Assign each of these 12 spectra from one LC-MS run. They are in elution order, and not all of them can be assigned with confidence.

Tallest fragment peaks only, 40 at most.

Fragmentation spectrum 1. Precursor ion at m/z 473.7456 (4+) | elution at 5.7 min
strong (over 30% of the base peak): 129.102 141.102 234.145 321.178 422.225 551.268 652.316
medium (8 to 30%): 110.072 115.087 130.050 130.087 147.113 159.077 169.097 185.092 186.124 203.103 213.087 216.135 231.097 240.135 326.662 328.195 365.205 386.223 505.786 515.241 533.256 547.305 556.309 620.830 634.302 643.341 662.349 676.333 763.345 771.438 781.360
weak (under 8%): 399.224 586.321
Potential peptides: {"[Carbamidomethyl]-KKEEAKPAATETETSSK": "moderate"}
Fragment annotation:
mz,ion
129.10,y1-H2O
422.23,y4
652.32,y6
141.10,internal PA-CO
551.27,y5
321.18,y3
234.15,y2
147.11,y1
505.79,b9 2+
169.10,internal PA
547.31,b10-H2O 2+
556.31,b10 2+
533.26,y5-H2O
231.10,internal TE
763.35,y7-H2O
240.14,internal PAA
130.09,y1-NH3
186.12,b1
203.10,y4-NH3 2+
781.36,y7
771.44,b6
620.83,b11 2+
634.30,y6-H2O
213.09,internal TE-H2O
643.34,b5
662.35,b12-H2O 2+
216.14,y2-H2O
326.66,y6 2+
386.22,b6 2+

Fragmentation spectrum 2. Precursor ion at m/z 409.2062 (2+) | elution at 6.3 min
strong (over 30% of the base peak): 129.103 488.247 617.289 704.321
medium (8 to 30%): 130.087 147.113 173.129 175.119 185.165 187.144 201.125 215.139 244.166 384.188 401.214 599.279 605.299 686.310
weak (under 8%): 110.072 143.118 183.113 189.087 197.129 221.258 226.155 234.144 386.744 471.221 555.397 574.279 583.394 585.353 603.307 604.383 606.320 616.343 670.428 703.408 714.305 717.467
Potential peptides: {"ISESPER": "very strong"}
Fragment annotation:
mz,ion
704.32,y6
617.29,y5
488.25,y4
173.13,a2
175.12,y1
401.21,y3
384.19,y3-NH3
201.13,b2
686.31,y6-H2O
599.28,y5-H2O
183.11,b2-H2O
471.22,y4-NH3

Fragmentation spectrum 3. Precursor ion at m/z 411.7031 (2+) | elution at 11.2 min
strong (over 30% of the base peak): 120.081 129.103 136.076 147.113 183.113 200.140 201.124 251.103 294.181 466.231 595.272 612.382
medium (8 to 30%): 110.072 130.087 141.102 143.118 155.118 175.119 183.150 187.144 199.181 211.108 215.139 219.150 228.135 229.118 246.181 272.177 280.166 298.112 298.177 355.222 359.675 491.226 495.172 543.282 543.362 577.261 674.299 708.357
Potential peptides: {"NLEGDFK": "very strong"}
Fragment annotation:
mz,ion
120.08,F immonium
294.18,y2
129.10,y1-H2O
200.14,a2
147.11,y1
595.27,y5
466.23,y4
577.26,y5-H2O
130.09,y1-NH3
228.14,b2
708.36,y6
211.11,b2-NH3

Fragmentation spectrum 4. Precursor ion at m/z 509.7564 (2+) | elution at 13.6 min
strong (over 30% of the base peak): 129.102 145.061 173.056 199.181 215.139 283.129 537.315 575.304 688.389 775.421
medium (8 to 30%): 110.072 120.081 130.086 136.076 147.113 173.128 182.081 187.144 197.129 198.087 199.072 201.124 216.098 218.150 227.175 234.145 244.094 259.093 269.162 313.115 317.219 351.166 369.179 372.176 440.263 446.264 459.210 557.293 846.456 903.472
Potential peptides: {"N[Deamidated]GASIEEVAK": "very strong"}
Fragment annotation:
mz,ion
775.42,y7
173.06,b2
575.30,y5
688.39,y6
129.10,y1-H2O
145.06,a2
218.15,y2
147.11,y1
313.12,b4-H2O
846.46,y8
446.26,y4
317.22,y3
201.12,y2-NH3
216.10,a3
244.09,b3
903.47,y9
459.21,internal SIEE
130.09,y1-NH3
557.29,y5-H2O
259.09,internal EE
372.18,internal IEE

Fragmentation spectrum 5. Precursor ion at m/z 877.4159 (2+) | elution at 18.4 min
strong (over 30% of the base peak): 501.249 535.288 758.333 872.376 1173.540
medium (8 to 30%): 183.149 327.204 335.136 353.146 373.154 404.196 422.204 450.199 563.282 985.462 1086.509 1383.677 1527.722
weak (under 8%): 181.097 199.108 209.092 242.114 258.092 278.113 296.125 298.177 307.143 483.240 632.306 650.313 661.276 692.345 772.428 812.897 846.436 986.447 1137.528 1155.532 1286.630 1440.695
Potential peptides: {"EPSGPISTINPC[Carbamidomethyl]PPC[Carbamidomethyl]K": "very strong"}
Fragment annotation:
mz,ion
501.25,y4
1173.54,y10
758.33,y6
872.38,y7
353.15,b4-H2O
563.28,b6-H2O
1086.51,y9
985.46,y8
450.20,b5-H2O
404.20,y3
1383.68,y12
1527.72,y14
650.31,b7-H2O
661.28,y5
1440.70,y13
1286.63,y11
307.14,y2
483.24,y4-H2O
199.11,a2
692.35,y12 2+
242.11,internal PSG
812.90,y15 2+
209.09,b2-H2O
1155.53,y10-H2O
296.13,b3-H2O
298.18,internal PIS
258.09,internal PC[Carbamidomethyl]

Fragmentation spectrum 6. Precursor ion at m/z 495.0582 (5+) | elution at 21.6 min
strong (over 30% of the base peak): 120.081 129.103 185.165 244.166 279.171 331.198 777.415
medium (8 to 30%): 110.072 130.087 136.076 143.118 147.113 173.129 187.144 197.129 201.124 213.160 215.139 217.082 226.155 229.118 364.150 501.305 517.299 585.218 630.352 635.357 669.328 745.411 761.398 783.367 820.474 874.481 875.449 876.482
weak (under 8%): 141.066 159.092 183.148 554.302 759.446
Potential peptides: {"ADDKLLEQHYAEHVGKPFFPK at M+2": "weak"}
Fragment annotation:
mz,ion
120.08,F immonium
129.10,y1-H2O
244.17,y2
110.07,H immonium
136.08,Y immonium
147.11,y1
364.15,internal YAE
635.36,y5
130.09,y1-NH3
820.47,y7
226.16,y2-H2O

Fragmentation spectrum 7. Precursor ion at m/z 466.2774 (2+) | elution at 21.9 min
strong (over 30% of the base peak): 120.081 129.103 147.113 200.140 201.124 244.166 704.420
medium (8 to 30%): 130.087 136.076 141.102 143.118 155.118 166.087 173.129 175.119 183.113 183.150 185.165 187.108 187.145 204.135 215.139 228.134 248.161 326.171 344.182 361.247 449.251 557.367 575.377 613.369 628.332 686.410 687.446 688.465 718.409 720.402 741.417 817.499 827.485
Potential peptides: {"NIETLLTK": "very strong"}
Fragment annotation:
mz,ion
200.14,a2
704.42,y6
129.10,y1-H2O
147.11,y1
557.37,y5-H2O
248.16,y2
686.41,y6-H2O
575.38,y5
130.09,y1-NH3
326.17,internal IET-H2O
344.18,internal IET
228.13,b2
361.25,y3
817.50,y7

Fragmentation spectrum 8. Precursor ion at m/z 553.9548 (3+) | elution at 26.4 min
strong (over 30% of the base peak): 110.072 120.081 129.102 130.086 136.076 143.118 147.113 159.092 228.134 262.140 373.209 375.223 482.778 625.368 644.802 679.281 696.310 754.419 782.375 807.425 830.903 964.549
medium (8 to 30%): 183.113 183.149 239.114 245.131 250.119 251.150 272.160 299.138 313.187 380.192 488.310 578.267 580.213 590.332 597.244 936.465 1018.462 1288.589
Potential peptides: {"WDTHGVPIEHIIDK": "very strong"}
Fragment annotation:
mz,ion
110.07,H immonium
129.10,y1-H2O
147.11,y1
159.09,W immonium
964.55,y8
130.09,y1-NH3
482.78,y8 2+
696.31,b6
754.42,y6
262.14,y2
375.22,y3
625.37,y5
488.31,y4
313.19,y5 2+
380.19,internal IEH
590.33,internal PIEHI
251.15,internal HI
239.11,internal TH
597.24,b5

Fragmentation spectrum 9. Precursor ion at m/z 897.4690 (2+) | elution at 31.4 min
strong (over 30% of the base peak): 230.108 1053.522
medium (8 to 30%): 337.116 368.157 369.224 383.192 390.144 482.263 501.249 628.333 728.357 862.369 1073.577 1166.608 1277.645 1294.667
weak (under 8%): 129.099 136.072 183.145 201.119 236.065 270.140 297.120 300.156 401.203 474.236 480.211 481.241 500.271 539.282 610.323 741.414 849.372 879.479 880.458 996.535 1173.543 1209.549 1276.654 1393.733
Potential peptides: {"LADTVQIPLDETEPPR": "strong"}
Fragment annotation:
mz,ion
1053.52,y9
1294.67,y11
1166.61,y10
369.22,y3
1277.65,y11-NH3
482.26,b5-H2O
728.36,y6
628.33,b6
383.19,b4-H2O
1393.73,y12
300.16,b3
500.27,b5
401.20,b4
610.32,b6-H2O
741.41,b7
481.24,y4-NH3
1276.65,y11-H2O

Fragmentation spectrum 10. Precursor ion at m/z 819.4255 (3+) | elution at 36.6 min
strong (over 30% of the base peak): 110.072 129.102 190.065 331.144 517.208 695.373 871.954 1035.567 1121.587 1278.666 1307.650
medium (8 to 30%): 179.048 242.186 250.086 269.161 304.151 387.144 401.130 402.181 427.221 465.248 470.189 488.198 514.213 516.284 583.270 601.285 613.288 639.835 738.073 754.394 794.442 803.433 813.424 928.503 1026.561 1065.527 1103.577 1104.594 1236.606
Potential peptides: {"EDKDILHVDIPVTRPDILHAC[Carbamidomethyl]": "strong"}
Fragment annotation:
mz,ion
695.37,y18 3+
110.07,H immonium
1035.57,b18 2+
1278.67,y11
871.95,y15 2+
813.42,parent-H2O 3+
250.09,y2
179.05,y1
387.14,y3
1026.56,b18-H2O 2+
470.19,b4-H2O
488.20,b4
639.84,y11 2+
1065.53,b9
803.43,y14 2+
928.50,y16 2+
465.25,internal LHVD
601.29,b5
738.07,y19 3+
583.27,b5-H2O

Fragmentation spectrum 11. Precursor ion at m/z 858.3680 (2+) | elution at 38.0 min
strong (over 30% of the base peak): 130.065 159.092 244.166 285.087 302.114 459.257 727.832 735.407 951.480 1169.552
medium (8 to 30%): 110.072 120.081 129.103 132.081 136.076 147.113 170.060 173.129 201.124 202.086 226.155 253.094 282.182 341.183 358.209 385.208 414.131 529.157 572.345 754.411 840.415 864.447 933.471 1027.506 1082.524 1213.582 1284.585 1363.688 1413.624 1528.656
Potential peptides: {"WDEDSMSEYLTNPK at M+1": "very strong"}
Fragment annotation:
mz,ion
159.09,W immonium
951.48,y8
244.17,y2
735.41,y6
459.26,y4
1169.55,y10
302.11,b2
358.21,y3
1284.59,y11
1082.52,y9
1413.62,y12
129.10,y1-H2O
572.35,y5
864.45,y7
136.08,Y immonium
1528.66,y13
147.11,y1
933.47,y8-H2O
341.18,y3-NH3
226.16,y2-H2O

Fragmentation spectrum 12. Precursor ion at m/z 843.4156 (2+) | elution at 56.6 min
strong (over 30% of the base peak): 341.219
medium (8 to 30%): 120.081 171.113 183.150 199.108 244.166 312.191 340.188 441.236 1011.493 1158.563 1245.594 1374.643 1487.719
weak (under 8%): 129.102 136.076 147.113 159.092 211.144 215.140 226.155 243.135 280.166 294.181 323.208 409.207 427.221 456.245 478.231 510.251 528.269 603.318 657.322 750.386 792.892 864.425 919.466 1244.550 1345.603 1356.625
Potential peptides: {"TPIESFFNFFDPPK": "very strong"}
Fragment annotation:
mz,ion
341.22,y3
1374.64,y11
1245.59,y10
244.17,y2
199.11,b2
171.11,a2
183.15,internal PI-CO
1011.49,y8
120.08,F immonium
312.19,b3
1158.56,y9
340.19,internal PIE
441.24,b4
1487.72,y12
211.14,internal PI
864.43,y7
528.27,b5
657.32,b6-H2O
294.18,b3-H2O
147.11,y1
456.25,y4
323.21,y3-H2O
427.22,internal PIES
129.10,y1-H2O
215.14,internal IE-CO
1345.60,b11
243.14,internal IE
510.25,b5-H2O
603.32,y5
792.89,y13 2+
226.16,y2-H2O
750.39,y6
1356.63,y11-H2O

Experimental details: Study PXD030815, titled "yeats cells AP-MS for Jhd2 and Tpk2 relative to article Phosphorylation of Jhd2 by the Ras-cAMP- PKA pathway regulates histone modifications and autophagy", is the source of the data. Organism: Saccharomyces cerevisiae. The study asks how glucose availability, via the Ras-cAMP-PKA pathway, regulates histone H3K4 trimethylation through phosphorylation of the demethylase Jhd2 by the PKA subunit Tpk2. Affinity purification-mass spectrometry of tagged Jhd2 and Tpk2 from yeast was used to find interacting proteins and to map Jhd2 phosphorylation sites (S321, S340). Yeast grown in YPD to OD600 1.0; bead-beater lysis; anti-FLAG or IgG bead pull-down of tagged bait; on-bead reduction, alkylation, trypsin digestion; C18 desalting; nanoLC (PepMap C18, 70 min gradient) on Q Exactive HF, DDA; Proteome Discoverer search with phosphosites. Recorded for this sample: material: affinity-purified protein complexes from cell lysate; medium: YPD rich medium; time: grown to OD600 1.0; extract: anti-FLAG or IgG bead affinity purification, on-bead trypsin digest. The proteins had been digested by trypsin. Spectra from Q Exactive HF, fragmentation method HCD.